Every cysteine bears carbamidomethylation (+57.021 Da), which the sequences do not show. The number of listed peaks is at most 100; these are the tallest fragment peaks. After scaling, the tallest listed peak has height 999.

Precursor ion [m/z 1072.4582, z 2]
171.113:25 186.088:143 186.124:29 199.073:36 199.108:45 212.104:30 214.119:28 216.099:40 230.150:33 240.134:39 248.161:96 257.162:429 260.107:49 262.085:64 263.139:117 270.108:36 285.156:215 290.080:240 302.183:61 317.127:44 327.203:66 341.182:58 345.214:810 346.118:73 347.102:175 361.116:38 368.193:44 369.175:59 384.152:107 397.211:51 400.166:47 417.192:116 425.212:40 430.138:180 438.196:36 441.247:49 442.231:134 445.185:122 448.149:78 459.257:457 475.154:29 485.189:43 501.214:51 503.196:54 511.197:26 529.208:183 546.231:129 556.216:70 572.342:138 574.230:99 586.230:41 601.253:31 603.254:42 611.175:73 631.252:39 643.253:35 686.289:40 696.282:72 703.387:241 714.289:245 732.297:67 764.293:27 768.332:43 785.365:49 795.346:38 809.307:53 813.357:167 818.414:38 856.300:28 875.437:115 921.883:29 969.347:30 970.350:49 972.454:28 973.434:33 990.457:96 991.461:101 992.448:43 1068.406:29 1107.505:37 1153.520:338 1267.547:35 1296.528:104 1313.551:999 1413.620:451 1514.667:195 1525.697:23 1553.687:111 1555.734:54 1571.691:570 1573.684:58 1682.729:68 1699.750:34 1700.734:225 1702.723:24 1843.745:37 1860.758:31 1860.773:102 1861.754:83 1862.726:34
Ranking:
1) AGGVCEGTVCYS[+27.9949]GDMLNPTK (confidence 90%)
Elemental formula: C87H138N24O33S3 | Calculated monoisotopic mass: 2142.9020 Da | Precursor error: -0.1 ppm | Matched intensity: 60% | Bonds covered: 16 of 19 | Source protein: Pyruvate carboxylase (SMACR_05967, A0A8S8ZUM7) | Residues: 669-688 | Precursor neutral mass: 2142.902 Da | Order not shown by the fragments: A1-G3, T19-K20
Explained peaks:
int(PT-28)	171.11
b3	186.09
int(PT)	199.11
int(NP)	212.10
int(GGV)	214.12
y2-18	230.15
y2	248.16
a4	257.16
int(VC)	260.11
int(CE-28)	262.09
b4	285.16
int(CE)	290.08
int(GVC)	317.13
y3-18	327.20
y3	345.21
int(CEG)	347.10
a5	417.19
y4-18	441.25
y4-17	442.23
b5	445.19
int(CEGT)	448.15
y4	459.26
a6	546.23
b6-18	556.22
y5	572.34
b6	574.23
a7	603.25
b7	631.25
y6	703.39
b8-18	714.29
b8	732.30
b9-18	813.36
y7	818.41
y8	875.44
y9-18	972.45
y9-17	973.43
y9	990.46
y9 iso1	991.46
y10	1153.52
y11-17	1296.53
y11	1313.55

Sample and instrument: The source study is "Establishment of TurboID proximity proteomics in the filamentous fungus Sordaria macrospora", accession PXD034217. organism=Sordaria macrospora. The study establishes TurboID-based proximity labeling (BioID) in the filamentous fungus Sordaria macrospora, using the STRIPAK complex interactor SCI1 as bait. Four biological replicates of a deletion strain complemented with SCI1-TurboID and four of a control strain expressing free TurboID were biotin-boosted, and biotinylated proteins were affinity-enriched and quantified label-free. Sample conditions: material: mycelium; medium: Sordaria Westergaard's medium with 50 nM biotin and 40 mg/L arginine; time: 4 days growth; treatment: biotin boost 10 µM, 30 min; extract: biotin affinity purification (Strep-Tactin). Protease for the digest: trypsin. Mass spectrometer: Q Exactive HF. Fragments with a clear isotope pattern were recalculated as singly charged ions.